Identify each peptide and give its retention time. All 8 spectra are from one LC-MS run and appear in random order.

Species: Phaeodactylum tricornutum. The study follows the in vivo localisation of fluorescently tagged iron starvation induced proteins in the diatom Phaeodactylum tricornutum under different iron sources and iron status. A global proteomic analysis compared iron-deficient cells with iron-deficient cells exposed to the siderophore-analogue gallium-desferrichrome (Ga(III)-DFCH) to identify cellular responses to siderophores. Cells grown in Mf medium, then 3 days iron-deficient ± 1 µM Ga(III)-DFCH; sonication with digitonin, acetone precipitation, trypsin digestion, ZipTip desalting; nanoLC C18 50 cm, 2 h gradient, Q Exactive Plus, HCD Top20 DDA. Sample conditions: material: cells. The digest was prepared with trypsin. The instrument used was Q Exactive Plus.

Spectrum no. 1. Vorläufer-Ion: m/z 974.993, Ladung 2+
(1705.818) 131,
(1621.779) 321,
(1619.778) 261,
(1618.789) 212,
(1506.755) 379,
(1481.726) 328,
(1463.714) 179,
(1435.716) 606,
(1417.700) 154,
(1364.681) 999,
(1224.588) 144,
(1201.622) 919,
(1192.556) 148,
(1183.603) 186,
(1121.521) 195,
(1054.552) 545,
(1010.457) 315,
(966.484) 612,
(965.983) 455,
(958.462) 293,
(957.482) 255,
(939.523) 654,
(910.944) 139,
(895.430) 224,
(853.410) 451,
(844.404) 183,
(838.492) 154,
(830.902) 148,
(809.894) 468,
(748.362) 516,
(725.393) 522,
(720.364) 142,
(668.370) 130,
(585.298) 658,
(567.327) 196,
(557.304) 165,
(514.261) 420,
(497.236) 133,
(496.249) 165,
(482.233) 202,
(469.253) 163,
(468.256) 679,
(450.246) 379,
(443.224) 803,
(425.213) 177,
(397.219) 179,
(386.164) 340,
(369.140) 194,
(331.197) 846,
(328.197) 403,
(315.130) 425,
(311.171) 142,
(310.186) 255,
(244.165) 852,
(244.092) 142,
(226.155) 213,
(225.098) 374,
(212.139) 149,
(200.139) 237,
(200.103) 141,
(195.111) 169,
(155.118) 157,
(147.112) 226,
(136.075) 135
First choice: KAQDAAYFDTLGTVHSPK [confident]
Assignments: 136.075 (Imm-Y), 147.112 (y1), 200.103 (int AQ), 200.139 (b2), 225.098 (int HS), 226.155 (y2-H2O), 244.092 (int QD), 244.165 (y2), 310.186 (b3-H2O), 311.171 (b3-NH3), 315.130 (int AQD), 328.197 (b3), 331.197 (y3), 386.164 (int AQDA), 425.213 (b4-H2O), 443.224 (b4), 450.246 (y4-H2O), 468.256 (y4), 496.249 (b5-H2O), 497.236 (b5-NH3), 514.261 (b5), 557.304 (a6), 567.327 (y5), 585.298 (b6), 668.370 (y6), 720.364 (a7), 725.393 (y7), 748.362 (b7), 809.894 (b15 2+), 844.404 (b16-H2O 2+), 853.410 (b16 2+), 895.430 (b8), 910.944 (y17 2+), 939.523 (y9), 965.983 (parent-H2O 2+), 966.484 (parent-NH3 2+), 1010.457 (b9), 1054.552 (y10), 1183.603 (y11-H2O), 1201.622 (y11), 1224.588 (b11), 1364.681 (y12), 1417.700 (y13-H2O), 1435.716 (y13), 1463.714 (b14-H2O), 1481.726 (b14), 1506.755 (y14), 1618.789 (b15), 1619.778 (b15 13C), 1621.779 (y15), 1705.818 (b16)
Elution time: 33.7 minutes

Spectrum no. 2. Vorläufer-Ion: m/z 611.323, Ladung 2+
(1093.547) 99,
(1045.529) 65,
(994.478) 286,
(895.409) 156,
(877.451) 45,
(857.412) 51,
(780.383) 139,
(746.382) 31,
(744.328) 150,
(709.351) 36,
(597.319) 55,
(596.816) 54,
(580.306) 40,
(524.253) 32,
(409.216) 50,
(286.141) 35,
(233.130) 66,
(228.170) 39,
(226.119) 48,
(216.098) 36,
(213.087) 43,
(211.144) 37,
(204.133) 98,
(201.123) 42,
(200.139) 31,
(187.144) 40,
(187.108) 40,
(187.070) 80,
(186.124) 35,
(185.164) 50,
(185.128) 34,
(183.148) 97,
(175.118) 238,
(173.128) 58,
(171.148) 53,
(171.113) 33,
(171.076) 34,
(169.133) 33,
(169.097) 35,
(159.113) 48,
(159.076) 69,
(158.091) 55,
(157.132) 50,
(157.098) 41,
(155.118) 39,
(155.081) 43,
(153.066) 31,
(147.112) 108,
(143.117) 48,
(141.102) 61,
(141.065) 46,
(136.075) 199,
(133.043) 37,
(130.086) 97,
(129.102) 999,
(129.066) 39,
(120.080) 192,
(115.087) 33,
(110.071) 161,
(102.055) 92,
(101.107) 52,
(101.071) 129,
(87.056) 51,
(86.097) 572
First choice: KVVDAEYLER [probable]
Assignments: 86.097 (Imm-L/I), 101.107 (a1), 102.055 (Imm-E), 136.075 (Imm-Y), 158.091 (y1-NH3), 175.118 (y1), 211.144 (b2-NH3), 228.170 (b2), 286.141 (int VDA), 580.306 (y4), 709.351 (y5), 780.383 (y6), 895.409 (y7), 994.478 (y8), 1093.547 (y9)
Elution time: 25.3 minutes

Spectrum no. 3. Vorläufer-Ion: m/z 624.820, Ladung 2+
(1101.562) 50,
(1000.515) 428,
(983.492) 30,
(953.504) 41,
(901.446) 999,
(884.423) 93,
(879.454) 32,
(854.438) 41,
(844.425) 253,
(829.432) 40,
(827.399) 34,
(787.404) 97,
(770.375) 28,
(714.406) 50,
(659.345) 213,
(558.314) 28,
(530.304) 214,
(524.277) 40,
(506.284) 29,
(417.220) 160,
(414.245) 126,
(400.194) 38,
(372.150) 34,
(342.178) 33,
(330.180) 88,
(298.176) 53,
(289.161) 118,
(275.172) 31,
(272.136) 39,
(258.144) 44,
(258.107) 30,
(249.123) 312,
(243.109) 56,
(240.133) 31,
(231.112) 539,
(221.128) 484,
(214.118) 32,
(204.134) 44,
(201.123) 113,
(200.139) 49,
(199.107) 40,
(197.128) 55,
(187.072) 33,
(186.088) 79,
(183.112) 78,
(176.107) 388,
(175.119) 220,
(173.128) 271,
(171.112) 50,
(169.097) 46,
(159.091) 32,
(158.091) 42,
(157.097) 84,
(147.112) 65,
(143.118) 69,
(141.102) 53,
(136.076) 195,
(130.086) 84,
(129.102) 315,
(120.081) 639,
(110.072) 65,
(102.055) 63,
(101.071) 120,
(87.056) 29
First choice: FTVGGQELQNR [confident]
Assignments: 87.056 (Imm-N), 101.071 (Imm-Q), 102.055 (Imm-E), 120.081 (Imm-F), 129.102 (int VG-CO), 157.097 (int VG), 158.091 (y1-NH3), 173.128 (int TV-CO), 175.119 (y1), 183.112 (int TV-H2O), 186.088 (int GQ), 201.123 (int TV), 214.118 (int VGG), 221.128 (a2), 231.112 (b2-H2O), 240.133 (int TVG-H2O), 243.109 (int QN), 249.123 (b2), 258.107 (int QE), 258.144 (int TVG), 272.136 (y2-NH3), 289.161 (y2), 330.180 (y5 2+), 342.178 (int VGGQ), 372.150 (int GGQE), 400.194 (y3-NH3), 417.220 (y3), 530.304 (y4), 659.345 (y5), 770.375 (y6-NH3), 787.404 (y6), 827.399 (y7-NH3), 844.425 (y7), 884.423 (y8-NH3), 901.446 (y8), 983.492 (y9-NH3), 1000.515 (y9), 1101.562 (y10)
Elution time: 31.5 minutes

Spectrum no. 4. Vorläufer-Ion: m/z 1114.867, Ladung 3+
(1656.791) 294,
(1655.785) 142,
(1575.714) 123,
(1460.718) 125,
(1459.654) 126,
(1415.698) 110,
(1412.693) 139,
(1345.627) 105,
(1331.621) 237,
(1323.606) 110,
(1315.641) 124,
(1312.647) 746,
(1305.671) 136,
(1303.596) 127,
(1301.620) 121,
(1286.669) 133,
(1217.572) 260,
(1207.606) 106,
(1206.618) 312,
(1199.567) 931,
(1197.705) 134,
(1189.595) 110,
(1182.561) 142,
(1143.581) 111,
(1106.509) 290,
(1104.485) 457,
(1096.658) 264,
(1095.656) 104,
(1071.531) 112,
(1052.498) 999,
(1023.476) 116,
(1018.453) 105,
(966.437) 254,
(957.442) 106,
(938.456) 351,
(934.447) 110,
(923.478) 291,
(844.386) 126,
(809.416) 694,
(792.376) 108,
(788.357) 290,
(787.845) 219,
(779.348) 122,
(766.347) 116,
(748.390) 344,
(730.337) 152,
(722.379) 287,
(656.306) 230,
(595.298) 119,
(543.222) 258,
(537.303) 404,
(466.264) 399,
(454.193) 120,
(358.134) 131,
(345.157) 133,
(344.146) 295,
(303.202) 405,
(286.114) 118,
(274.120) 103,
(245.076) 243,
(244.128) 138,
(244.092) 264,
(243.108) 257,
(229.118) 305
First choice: IC(cam)AIHGGTFM(ox)LNQDIDEVLFNESGQAYGVK [confident]
Assignments: 229.118 (int DI), 243.108 (int NQ), 244.092 (int QD), 245.076 (int DE), 274.120 (b2), 303.202 (y3), 344.146 (int DID), 345.157 (b3), 358.134 (int NQD), 466.264 (y4), 537.303 (y5), 595.298 (b5), 722.379 (y7), 730.337 (b13 2+), 779.348 (b14-NH3 2+), 787.845 (b14 2+), 792.376 (b8-H2O), 809.416 (y8), 844.386 (b15 2+), 938.456 (y9), 957.442 (b9), 966.437 (b17 2+), 1052.498 (y10), 1104.485 (b10), 1199.567 (y11), 1217.572 (b11), 1312.647 (y12), 1331.621 (b12), 1459.654 (b13), 1655.785 (y15)
Elution time: 70.7 minutes

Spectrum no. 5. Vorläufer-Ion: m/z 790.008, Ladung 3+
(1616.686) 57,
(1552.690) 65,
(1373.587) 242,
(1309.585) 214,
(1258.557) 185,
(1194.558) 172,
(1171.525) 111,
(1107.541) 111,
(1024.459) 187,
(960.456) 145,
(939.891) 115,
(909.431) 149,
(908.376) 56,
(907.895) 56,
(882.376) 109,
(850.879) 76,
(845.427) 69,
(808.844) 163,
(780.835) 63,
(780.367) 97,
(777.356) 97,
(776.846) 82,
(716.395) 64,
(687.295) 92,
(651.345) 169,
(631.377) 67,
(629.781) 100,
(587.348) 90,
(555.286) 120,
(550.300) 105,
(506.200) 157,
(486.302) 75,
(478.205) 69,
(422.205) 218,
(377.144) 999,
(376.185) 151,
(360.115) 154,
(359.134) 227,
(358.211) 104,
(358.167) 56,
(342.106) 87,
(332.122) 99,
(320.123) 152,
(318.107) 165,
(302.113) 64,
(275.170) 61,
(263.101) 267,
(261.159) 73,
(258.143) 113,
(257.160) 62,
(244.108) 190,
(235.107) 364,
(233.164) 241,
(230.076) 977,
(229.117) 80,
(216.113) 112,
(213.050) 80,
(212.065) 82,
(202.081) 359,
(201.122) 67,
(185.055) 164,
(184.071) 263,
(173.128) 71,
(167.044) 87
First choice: NDFIDFGWDSFDEETKM(ox)QK [confident]
Assignments: 201.122 (int ID-CO), 202.081 (a2), 212.065 (b2-H2O), 213.050 (b2-NH3), 216.113 (int GW-CO), 229.117 (int ID), 230.076 (b2), 233.164 (int FI-CO), 235.107 (int SF), 244.108 (int GW), 257.160 (y2-H2O), 258.143 (y2-NH3), 261.159 (int FI), 263.101 (int DF), 275.170 (y2), 302.113 (int WD), 320.123 (int DFG), 359.134 (b3-H2O), 360.115 (b3-NH3), 376.185 (int DFI), 377.144 (b3), 422.205 (y3), 486.302 (y4-CH4SO), 506.200 (int DFGW), 550.300 (y4), 587.348 (y5-CH4SO), 629.781 (y10 2+), 651.345 (y5), 687.295 (y11 2+), 716.395 (y6-CH4SO), 776.846 (y13-CH4SO 2+), 808.844 (y13 2+), 845.427 (y7-CH4SO), 882.376 (y14 2+), 907.895 (y15-CH4SO 2+), 909.431 (y7), 939.891 (y15 2+), 960.456 (y8-CH4SO), 1024.459 (y8), 1171.525 (y9), 1194.558 (y10-CH4SO), 1258.557 (y10), 1309.585 (y11-CH4SO), 1373.587 (y11), 1552.690 (y13-CH4SO), 1616.686 (y13)
Elution time: 68.2 minutes

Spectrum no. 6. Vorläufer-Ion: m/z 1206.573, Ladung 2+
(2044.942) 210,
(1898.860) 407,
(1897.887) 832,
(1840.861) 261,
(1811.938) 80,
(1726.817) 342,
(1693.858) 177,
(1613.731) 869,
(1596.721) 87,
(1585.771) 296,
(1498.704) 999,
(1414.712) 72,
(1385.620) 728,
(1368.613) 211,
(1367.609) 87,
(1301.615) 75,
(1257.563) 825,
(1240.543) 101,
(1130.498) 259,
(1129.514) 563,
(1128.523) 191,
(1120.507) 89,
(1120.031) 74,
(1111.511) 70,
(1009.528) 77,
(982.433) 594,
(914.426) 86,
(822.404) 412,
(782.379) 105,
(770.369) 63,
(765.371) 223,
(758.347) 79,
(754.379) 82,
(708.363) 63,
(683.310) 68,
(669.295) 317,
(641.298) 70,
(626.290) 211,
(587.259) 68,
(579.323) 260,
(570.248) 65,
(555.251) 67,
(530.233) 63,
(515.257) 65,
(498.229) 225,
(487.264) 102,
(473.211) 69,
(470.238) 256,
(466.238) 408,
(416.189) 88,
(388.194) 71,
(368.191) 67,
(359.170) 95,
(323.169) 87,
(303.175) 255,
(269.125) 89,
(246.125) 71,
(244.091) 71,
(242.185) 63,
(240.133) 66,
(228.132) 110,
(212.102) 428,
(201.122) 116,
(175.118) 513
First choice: VGPNFGNLDLQQFC(cam)GGEIYQR [confident]
Assignments: 175.118 (y1), 212.102 (int PN), 228.132 (int NL), 244.091 (int GGE), 269.125 (int GPN), 303.175 (y2), 359.170 (int PNF), 368.191 (b4), 416.189 (int GPNF), 466.238 (y3), 487.264 (a5), 498.229 (b5-NH3), 515.257 (b5), 530.233 (int PNFGN), 555.251 (b6-NH3), 579.323 (y4), 669.295 (b7-NH3), 708.363 (y5), 782.379 (b8-NH3), 822.404 (y7), 914.426 (b9), 982.433 (y8), 1128.523 (y19 2+), 1129.514 (y9), 1240.543 (y10-NH3), 1257.563 (y10), 1367.609 (y11-H2O), 1385.620 (y11), 1498.704 (y12), 1613.731 (y13), 1726.817 (y14), 1840.861 (y15), 1897.887 (y16), 2044.942 (y17)
Elution time: 67.9 minutes

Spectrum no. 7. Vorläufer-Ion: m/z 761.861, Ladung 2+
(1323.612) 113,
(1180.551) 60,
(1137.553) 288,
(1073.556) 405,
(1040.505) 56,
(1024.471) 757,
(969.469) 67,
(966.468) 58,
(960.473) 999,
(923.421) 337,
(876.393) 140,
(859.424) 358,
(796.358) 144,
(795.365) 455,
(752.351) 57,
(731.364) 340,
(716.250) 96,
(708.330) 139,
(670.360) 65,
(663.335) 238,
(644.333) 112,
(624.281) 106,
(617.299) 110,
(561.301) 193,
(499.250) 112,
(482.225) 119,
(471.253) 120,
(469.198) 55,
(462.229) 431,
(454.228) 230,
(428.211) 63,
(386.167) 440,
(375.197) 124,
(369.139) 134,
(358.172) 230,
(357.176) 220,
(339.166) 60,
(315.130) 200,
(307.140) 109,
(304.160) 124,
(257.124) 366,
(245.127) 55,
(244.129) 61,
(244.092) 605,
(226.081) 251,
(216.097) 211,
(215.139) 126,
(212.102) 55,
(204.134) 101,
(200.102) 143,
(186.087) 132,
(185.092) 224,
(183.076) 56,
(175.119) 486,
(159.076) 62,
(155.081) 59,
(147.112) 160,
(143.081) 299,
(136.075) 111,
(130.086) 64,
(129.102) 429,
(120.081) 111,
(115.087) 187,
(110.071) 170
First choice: AANELTQSM(ox)VSAER [confident]
Assignments: 115.087 (a2), 143.081 (b2), 159.076 (int SA), 175.119 (y1), 186.087 (int AN), 215.139 (int LT), 216.097 (int QS), 226.081 (int NE-H2O), 244.092 (int NE), 257.124 (b3), 304.160 (y2), 315.130 (int ANE), 339.166 (int NEL-H2O), 357.176 (int NEL), 358.172 (y3-NH3), 369.139 (b4-NH3), 375.197 (y3), 386.167 (b4), 428.211 (int ANEL), 462.229 (y4), 471.253 (a5), 482.225 (b5-NH3), 499.250 (b5), 561.301 (y5), 644.333 (y6-CH4SO), 708.330 (y6), 731.364 (y7-CH4SO), 795.365 (y7), 859.424 (y8-CH4SO), 923.421 (y8), 960.473 (y9-CH4SO), 1024.471 (y9), 1073.556 (y10-CH4SO), 1137.553 (y10)
Elution time: 22.9 minutes

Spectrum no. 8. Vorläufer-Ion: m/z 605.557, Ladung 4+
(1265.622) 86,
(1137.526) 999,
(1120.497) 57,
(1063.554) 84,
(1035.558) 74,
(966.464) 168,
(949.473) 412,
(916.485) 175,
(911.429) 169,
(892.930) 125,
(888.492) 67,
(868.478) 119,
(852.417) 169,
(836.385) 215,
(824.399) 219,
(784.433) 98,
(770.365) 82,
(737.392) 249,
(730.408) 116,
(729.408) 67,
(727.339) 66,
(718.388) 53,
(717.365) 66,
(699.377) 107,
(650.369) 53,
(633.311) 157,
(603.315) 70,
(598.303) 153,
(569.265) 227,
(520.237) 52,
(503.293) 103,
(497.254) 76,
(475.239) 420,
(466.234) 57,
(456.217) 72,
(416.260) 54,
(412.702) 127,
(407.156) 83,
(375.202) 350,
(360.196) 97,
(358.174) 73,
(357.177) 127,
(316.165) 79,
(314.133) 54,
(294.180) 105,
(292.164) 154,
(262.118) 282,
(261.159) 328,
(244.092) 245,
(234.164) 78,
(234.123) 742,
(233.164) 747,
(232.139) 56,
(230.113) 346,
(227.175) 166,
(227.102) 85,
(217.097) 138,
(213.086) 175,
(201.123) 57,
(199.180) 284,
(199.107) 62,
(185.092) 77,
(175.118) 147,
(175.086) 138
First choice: NFLIFIDQYKPESPETHQGR [confident]
Assignments: 175.118 (y1), 185.092 (int SP), 199.107 (int PE-CO), 199.180 (int LI-CO), 227.102 (int PE), 227.175 (int LI), 232.139 (y2), 233.164 (int FL-CO), 234.123 (a2), 244.092 (int DQ), 261.159 (int FL), 262.118 (b2), 292.164 (int YK), 314.133 (int PES), 357.177 (int IDQ), 358.174 (b3-NH3), 360.196 (y3), 375.202 (b3), 407.156 (int DQY), 412.702 (y7 2+), 456.217 (y8 2+), 497.254 (y4), 520.237 (int IDQY), 569.265 (y10 2+), 598.303 (y5), 633.311 (y11 2+), 727.339 (y6), 770.365 (y13-NH3 2+), 824.399 (y7), 836.385 (y14 2+), 892.930 (y15 2+), 911.429 (y8), 966.464 (y16 2+), 1120.497 (y10-NH3), 1137.526 (y10), 1265.622 (y11)
Elution time: 54.9 minutes